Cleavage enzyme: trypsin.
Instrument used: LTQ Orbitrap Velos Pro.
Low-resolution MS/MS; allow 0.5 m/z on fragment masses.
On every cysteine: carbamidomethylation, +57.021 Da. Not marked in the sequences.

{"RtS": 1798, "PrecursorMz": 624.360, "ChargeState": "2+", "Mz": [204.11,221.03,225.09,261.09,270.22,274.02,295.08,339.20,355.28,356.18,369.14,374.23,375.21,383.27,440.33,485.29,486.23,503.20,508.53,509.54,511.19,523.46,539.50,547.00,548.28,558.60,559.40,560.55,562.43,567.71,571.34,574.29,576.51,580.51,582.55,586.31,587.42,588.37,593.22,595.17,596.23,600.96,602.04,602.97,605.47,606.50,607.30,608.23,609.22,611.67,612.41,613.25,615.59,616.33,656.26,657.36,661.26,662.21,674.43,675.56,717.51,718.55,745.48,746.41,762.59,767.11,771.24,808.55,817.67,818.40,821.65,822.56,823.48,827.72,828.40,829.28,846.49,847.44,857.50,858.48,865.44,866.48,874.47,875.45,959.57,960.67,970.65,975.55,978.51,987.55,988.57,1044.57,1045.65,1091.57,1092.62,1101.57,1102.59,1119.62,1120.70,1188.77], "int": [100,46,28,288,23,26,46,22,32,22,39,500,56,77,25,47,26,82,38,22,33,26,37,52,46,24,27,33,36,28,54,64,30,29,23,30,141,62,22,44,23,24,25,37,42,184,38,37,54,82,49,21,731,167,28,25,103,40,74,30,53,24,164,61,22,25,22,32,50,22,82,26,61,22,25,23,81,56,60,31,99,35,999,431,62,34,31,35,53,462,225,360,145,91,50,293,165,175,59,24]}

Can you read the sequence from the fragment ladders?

A precursor at m/z 624.360 with charge 2+ means a neutral mass of 1246.705 Da.

With water plus a proton (19.018) as the starting point, the y ladder from the C-terminus reads:
y2 204.11: +185.09 = a gap that may be A + N, or G + K/Q (this step gives no order)
y3 261.09: +56.98 = G
y4 374.23: +113.14 = L/I
y5 503.20: +128.97 = E
y6 574.29: +71.09 = A
y7 661.26: +86.97 = S
y9 865.44: +204.18 = a gap that may be F + G, or G + M(+15.99) (this step gives no order)
y10 978.51: +113.07 = L/I
y11 1091.57: +113.06 = L/I
Last y ion to whole peptide (MH+): 156.14 = R

b fragments, read from the N-terminus, starting with one proton (1.007):
b2 270.22: +269.21 = a gap that may be L/I + R (this step gives no order)
b3 383.27: +113.05 = L/I
b4 440.33: +57.06 = G
b5 587.42: +147.09 = F
b6 674.43: +87.01 = S
b7 745.48: +71.05 = A
b8 874.47: +128.99 = E
b9 987.55: +113.08 = L/I
b10 1044.57: +57.02 = G
b11 1101.57: +57.00 = G
The last b ion falls 128.13 short of MH+ minus water, which corresponds to K/Q

Record: peptide RLIGFSAELGGK, matched; mass 1246.703 Da, calculated. Note that the steps do not separate L from I or K from Q.

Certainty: secure
What each peak is: 204.11 = y(2), 261.09 = y(3), 374.23 = y(4), 503.20 = y(5), 574.29 = y(6), 661.26 = y(7), 865.44 = y(9), 978.51 = y(10), 1091.57 = y(11), 270.22 = b(2), 383.27 = b(3), 440.33 = b(4), 587.42 = b(5), 674.43 = b(6), 745.48 = b(7), 874.47 = b(8), 987.55 = b(9), 1044.57 = b(10), 1101.57 = b(11), 485.29 = y(5)-H2O, 857.50 = b(8)-NH3, 355.28 = a(3), 559.40 = a(5), 846.49 = a(8), 959.57 = a(9), 615.59 = precursor-H2O^2+, 616.33 = precursor-NH3^2+, 375.21 = y(4) isotope, 588.37 = b(5) isotope, 662.21 = y(7) isotope, 675.56 = b(6) isotope, 746.41 = b(7) isotope, 858.48 = b(8)-NH3 isotope, 866.48 = y(9) isotope, 875.45 = b(8) isotope, 988.57 = b(9) isotope, 1045.65 = b(10) isotope, 1092.62 = y(11) isotope, 1102.59 = b(11) isotope